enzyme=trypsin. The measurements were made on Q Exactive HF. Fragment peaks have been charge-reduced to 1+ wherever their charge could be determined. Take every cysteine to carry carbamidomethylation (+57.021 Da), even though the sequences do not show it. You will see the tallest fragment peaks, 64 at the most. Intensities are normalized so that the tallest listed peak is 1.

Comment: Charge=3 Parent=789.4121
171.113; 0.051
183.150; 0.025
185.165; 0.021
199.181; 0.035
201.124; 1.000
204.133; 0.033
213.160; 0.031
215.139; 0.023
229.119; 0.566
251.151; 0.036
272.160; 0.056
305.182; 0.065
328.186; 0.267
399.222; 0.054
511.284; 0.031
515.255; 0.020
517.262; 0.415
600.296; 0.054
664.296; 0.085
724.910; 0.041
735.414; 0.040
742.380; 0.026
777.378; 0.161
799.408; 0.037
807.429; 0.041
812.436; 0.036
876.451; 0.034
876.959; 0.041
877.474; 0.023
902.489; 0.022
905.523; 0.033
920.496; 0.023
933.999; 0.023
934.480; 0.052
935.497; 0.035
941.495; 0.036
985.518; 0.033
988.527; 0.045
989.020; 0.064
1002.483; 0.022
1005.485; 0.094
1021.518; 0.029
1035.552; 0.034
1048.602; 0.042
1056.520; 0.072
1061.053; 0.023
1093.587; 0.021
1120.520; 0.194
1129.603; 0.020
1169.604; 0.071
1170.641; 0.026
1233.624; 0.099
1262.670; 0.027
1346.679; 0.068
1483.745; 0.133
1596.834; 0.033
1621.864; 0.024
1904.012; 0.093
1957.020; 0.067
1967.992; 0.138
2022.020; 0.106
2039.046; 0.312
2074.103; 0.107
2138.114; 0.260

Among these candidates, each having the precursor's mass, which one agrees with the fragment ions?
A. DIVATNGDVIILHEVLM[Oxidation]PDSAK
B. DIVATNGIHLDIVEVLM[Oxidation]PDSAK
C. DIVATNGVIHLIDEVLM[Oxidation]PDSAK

C
Matched fragment ions of the b and y series: 14 for A, 15 for B and 20 for C.

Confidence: high, 99%
Annotated peaks:
305.182	y3
517.262	y5
664.296	y6
777.378	y7
876.451	y8
1005.485	y9
1120.520	y10
1233.624	y11
1346.679	y12
1483.745	y13
742.380	y13^2
1596.834	y14
876.959	y16^2
933.999	y17^2
1967.992	y18
2039.046	y19
2138.114	y20
229.119	b2
328.186	b3
399.222	b4
600.296	y6-CH4SO
941.495	y9-CH4SO
1056.520	y10-CH4SO
1169.604	y11-CH4SO
1904.012	y18-CH4SO
2022.020	y19-NH3
1061.053	y20-NH3^2
201.124	a2
171.113	internal-VA
185.165	internal-IV-CO
213.160	internal-IV
251.151	internal-IH
272.160	internal-VAT